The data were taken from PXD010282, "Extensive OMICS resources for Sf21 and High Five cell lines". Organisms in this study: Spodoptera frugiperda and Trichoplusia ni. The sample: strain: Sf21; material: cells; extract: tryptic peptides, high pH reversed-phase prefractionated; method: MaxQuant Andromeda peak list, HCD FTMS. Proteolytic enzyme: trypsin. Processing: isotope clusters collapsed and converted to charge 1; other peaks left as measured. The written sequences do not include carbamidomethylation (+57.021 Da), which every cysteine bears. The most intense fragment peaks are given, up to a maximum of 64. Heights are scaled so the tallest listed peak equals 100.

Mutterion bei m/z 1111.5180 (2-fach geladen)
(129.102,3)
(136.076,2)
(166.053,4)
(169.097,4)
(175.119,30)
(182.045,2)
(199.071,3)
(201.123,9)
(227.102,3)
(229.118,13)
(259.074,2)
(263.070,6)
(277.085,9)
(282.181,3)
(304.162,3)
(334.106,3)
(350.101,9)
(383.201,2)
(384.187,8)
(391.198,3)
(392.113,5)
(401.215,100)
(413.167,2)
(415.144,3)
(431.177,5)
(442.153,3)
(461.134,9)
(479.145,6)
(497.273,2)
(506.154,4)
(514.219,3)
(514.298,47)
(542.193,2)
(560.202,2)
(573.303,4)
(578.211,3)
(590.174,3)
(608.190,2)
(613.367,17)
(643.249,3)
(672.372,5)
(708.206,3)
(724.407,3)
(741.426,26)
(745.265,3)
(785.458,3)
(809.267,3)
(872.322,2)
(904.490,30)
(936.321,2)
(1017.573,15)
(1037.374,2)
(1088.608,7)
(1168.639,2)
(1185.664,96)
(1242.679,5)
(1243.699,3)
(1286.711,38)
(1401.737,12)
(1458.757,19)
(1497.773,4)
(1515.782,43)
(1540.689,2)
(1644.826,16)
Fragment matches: 175.119 (y1 +R) | 304.162 (y2 +E) | 401.215 (y3 +P) | 514.298 (y4 +L) | 613.367 (y5 +V) | 741.426 (y6 +Q) | 904.490 (y7 +Y) | 1017.573 (y8 +L) | 1088.608 (y9 +A) | 1185.664 (y10 +P) | 1286.711 (y11 +T) | 1401.737 (y12 +D) | 1458.757 (y13 +G) | 1515.782 (y14 +G) | 1644.826 (y15 +E) | 229.118 (b2 +VE) | 431.177 (b4 +SD) | 578.211 (b5 +M(+15.99)) | 936.321 (b9) | 1037.374 (b10 +T) | 383.201 (y3-H2O) | 384.187 (y3-NH3) | 497.273 (y4-NH3) | 1168.639 (y10-NH3) | 1497.773 (y14-H2O) | 413.167 (b4-H2O) | 560.202 (b5-H2O) | 872.322 (b9-CH4SO) | 201.123 (a2) | 169.097 (PA internal) | 227.102 (PE internal) | 259.074 (M(+15.99)E-H2O internal) | 263.070 (DM(+15.99) internal) | 277.085 (M(+15.99)E internal) | 282.181 (PAL internal) | 334.106 (M(+15.99)EG internal) | 350.101 (SDM(+15.99) internal) | 391.198 (YQV internal) | 392.113 (DM(+15.99)E internal) | 479.145 (ESDM(+15.99) internal) | 573.303 (PALYQ internal) | 672.372 (PALYQV internal) | 136.076 (immonium Y)
Interpretation: VESDM(+15.99)EGGDTPALYQVLPER (0.99)
PTMs: oxidation on M5 | Precursor error: +0.3 ppm | Matched intensity: 90% | Backbone bonds with an ion: 17 of 19 | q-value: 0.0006 | Neutral mass: 2221.021 Da | Residues whose order the peaks leave open: V1-E2, S3-D4